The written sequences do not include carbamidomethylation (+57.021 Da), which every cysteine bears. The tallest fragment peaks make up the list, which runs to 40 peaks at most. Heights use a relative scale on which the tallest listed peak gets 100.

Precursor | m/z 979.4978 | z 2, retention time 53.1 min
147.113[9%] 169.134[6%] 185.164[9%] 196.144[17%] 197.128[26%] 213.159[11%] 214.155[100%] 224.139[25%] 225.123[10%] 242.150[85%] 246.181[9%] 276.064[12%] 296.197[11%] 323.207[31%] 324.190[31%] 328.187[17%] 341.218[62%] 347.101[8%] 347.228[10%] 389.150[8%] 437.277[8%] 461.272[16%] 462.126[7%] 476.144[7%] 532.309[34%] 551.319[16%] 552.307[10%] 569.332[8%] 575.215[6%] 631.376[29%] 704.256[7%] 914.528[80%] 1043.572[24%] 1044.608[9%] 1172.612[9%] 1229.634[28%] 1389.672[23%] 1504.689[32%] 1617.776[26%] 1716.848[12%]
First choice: QIVLN(deam)CGEEPSVVANTVK [0.99]
PTMs: deamidation on N5 | Formula: C83H140N22O30S | Monoisotopic mass: 1956.9826 Da | Error: -0.8 ppm | Bond coverage: 14 of 17 | Source protein: Chaperonin GroEL (groEL, P0A6F7) | Protein's organism: Escherichia coli | Residues whose order the peaks leave open: Q1-I2, P10-V12
Assignments: 147.113 [y1] | 246.181 [y2] | 347.228 [y3] | 461.272 [y4] | 532.309 [y5] | 631.376 [y6] | 914.528 [y9] | 1043.572 [y10] | 1172.612 [y11] | 1229.634 [y12] | 1389.672 [y13] | 1504.689 [y14] | 1617.776 [y15] | 1716.848 [y16] | 242.150 [b2] | 341.218 [b3] | 569.332 [b5] | 224.139 [b2-H2O] | 225.123 [b2-NH3] | 323.207 [b3-H2O] | 324.190 [b3-NH3] | 437.277 [b4-NH3] | 551.319 [b5-H2O] | 552.307 [b5-NH3] | 214.155 [a2] | 185.164 [IV-CO internal] | 213.159 [IV internal] | 276.064 [N(deam)C internal] | 328.187 [VLN(deam) internal] | 347.101 [CGE internal] | 389.150 [LN(deam)C internal] | 462.126 [N(deam)CGE internal] | 476.144 [CGEE internal]

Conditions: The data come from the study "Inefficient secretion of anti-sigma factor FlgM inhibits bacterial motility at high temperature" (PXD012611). This sample is of Escherichia coli origin. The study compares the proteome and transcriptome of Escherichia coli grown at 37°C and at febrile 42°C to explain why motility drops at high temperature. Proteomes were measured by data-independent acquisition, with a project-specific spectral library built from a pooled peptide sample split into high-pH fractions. Conditions of this sample: run type: fraction series; material: cells; pool: peptides of all growth temperatures (37°C and 42°C); extract: high pH reversed-phase peptide fraction. Cleaved with trypsin. Measurements were performed with Q Exactive as the instrument.